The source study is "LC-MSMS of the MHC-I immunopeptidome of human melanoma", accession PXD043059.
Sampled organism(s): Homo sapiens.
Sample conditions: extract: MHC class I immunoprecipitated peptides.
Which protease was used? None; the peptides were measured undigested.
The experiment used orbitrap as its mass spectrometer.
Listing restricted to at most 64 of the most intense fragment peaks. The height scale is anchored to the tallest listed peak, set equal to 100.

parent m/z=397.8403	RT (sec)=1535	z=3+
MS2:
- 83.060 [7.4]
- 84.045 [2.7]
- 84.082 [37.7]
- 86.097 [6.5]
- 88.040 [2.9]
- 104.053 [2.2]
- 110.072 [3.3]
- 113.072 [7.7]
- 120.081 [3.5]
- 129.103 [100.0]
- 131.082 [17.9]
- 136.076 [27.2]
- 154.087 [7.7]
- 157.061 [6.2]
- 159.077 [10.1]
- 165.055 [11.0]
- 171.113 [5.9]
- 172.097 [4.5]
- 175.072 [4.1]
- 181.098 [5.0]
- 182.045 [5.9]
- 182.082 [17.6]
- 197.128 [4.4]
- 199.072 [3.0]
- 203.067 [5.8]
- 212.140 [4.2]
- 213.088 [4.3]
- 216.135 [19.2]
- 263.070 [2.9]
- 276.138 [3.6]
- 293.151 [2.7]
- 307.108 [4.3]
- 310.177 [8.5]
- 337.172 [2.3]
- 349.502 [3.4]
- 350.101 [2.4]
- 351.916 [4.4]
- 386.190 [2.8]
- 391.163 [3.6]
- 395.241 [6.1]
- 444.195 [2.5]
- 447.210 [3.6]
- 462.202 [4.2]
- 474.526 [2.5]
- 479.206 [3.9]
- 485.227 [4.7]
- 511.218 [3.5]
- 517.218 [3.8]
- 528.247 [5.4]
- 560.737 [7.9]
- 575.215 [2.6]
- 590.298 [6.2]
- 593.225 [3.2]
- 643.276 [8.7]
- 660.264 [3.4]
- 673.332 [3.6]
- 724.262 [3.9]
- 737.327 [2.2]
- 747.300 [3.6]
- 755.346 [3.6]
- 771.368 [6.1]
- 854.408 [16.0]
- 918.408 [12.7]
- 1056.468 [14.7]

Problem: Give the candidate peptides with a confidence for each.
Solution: ASDM[Oxidation]KDMSKY (confident, 99%)

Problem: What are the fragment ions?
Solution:
- y1, 182.082
- y2, 310.177
- y4, 528.247
- y5, 643.276
- y6, 771.368
- y6²⁺, 386.190
- y7, 918.408
- y8²⁺, 517.218
- y9²⁺, 560.737
- b2, 159.077
- y2-NH3, 293.151
- y4-NH3, 511.218
- y7-CH4SO, 854.408
- y9-CH4SO, 1056.468
- a2, 131.082
- int. SDM[Oxidation], 350.101
- int. DM[Oxidation]K, 391.163
- int. KDMS, 462.202
- immonium K-NH3, 84.082
- immonium D, 88.040
- immonium M, 104.053
- immonium Y, 136.076